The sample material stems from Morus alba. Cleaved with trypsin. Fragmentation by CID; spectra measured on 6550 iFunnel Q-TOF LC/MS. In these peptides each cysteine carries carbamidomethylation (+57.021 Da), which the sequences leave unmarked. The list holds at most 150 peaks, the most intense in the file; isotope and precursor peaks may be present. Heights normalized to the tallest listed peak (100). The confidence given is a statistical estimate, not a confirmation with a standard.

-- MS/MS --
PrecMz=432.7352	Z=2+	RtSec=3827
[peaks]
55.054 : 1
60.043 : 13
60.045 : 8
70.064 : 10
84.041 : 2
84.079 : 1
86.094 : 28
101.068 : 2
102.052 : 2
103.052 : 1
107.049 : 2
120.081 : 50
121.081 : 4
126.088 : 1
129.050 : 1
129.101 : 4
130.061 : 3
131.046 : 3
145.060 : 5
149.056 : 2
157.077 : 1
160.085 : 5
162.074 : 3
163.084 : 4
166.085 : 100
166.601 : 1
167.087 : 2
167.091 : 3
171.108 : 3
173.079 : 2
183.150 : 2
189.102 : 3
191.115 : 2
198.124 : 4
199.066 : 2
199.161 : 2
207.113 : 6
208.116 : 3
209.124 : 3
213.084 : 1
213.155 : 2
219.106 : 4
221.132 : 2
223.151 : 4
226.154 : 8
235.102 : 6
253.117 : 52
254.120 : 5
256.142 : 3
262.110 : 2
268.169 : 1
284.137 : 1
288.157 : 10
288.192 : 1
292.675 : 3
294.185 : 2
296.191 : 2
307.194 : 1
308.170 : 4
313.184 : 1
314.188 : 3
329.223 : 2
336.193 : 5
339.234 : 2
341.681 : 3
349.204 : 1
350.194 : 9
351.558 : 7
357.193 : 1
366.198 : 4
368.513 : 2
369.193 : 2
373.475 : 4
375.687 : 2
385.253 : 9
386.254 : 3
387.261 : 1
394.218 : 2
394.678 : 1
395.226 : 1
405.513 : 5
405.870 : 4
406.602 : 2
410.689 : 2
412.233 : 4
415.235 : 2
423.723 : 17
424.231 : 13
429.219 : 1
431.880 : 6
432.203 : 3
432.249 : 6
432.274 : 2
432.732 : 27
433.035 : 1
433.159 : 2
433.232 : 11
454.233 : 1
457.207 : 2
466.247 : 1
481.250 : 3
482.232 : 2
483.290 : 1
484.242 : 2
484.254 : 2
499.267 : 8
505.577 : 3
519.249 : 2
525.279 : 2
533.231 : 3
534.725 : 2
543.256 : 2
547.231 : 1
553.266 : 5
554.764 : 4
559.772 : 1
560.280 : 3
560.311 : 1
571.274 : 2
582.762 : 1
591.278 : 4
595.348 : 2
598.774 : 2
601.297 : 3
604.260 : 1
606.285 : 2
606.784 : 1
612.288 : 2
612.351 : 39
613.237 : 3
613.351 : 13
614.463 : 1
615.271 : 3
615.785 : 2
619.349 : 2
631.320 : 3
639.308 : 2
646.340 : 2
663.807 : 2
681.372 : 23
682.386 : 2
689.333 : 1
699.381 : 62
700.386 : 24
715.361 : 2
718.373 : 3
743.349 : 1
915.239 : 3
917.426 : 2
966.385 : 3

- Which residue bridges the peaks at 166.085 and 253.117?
  The interval measures 87.032 and matches serine (S), residue mass 87.032.

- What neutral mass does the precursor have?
  By the relation M = (m/z − 1.00728) × 2, M is 863.456 Da.

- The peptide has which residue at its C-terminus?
  That is phenylalanine (F).

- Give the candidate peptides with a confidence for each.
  {"KPWSLSF": "85%"}

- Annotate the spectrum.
  60.045 -> immonium S, 70.064 -> immonium P, 86.094 -> immonium L/I, 120.081 -> immonium F, 166.085 -> y1, 167.087 -> y1 M+1, 209.124 -> b2-NH3, 226.154 -> b2, 235.102 -> y2-H2O, 253.117 -> y2, 254.120 -> y2 M+1, 256.142 -> int PW-CO, 284.137 -> int PW, 341.681 -> b6-NH3²⁺, 350.194 -> b6²⁺, 366.198 -> y3, 394.218 -> b3-H2O, 412.233 -> b3, 423.723 -> prec-H2O²⁺, 432.732 -> prec²⁺, 433.232 -> prec²⁺ M+1, 481.250 -> b4-H2O, 482.232 -> b4-NH3, 484.254 -> int PWSL, 499.267 -> b4, 612.351 -> b5, 613.351 -> b5 M+1, 639.308 -> y5, 681.372 -> b6-H2O, 699.381 -> b6, 700.386 -> b6 M+1

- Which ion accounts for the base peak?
  The signal at m/z 166.085 is annotated y1: the last residue (F), charge 1+.

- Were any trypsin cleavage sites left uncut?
  Zero.